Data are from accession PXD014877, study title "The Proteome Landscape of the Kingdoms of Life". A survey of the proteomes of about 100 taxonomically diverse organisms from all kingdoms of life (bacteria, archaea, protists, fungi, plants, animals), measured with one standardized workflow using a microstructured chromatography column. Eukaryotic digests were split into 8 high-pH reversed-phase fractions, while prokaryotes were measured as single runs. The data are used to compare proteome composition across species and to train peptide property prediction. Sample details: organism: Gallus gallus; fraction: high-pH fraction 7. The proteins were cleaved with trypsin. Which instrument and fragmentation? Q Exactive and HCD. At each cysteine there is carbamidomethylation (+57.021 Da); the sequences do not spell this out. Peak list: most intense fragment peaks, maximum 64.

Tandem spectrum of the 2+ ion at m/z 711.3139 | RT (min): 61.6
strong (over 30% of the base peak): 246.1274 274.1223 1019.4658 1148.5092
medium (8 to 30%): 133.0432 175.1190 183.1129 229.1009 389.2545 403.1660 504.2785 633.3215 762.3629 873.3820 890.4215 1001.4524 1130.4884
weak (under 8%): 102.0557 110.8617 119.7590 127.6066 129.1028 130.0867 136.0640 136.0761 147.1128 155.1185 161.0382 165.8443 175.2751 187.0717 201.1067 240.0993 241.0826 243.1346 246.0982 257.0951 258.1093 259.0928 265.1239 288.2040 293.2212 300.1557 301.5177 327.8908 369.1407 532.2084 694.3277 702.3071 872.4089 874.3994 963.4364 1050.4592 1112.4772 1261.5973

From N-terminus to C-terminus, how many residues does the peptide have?
It has 11 residues.

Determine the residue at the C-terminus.
R, that is, arginine.

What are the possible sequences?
{"CLEEQEEDTLR": "secure"}

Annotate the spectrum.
[(102.0557, "immonium E"), (133.0432, "a1"), (175.1190, "y1"), (240.0993, "internal-EQ-H2O"), (241.0826, "internal-EE-H2O"), (243.1346, "internal-LE"), (246.1274, "a2"), (258.1093, "internal-EQ"), (259.0928, "internal-EE"), (274.1223, "b2"), (288.2040, "y2"), (389.2545, "y3"), (403.1660, "b3"), (504.2785, "y4"), (532.2084, "b4"), (633.3215, "y5"), (702.3071, "prec-H2O++"), (762.3629, "y6"), (872.4089, "y7-H2O"), (890.4215, "y7"), (1001.4524, "y8-H2O"), (1019.4658, "y8"), (1130.4884, "y9-H2O"), (1148.5092, "y9"), (1261.5973, "y10")]

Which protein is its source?
ATPase family AAA domain-containing protein 2 (ATAD2, A0A8V0XR41, Gallus gallus), residues 950 to 960.

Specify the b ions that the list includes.
b2, b3 and b4.

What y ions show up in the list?
y1, y2, y3, y4, y5, y6, y7, y8, y9 and y10.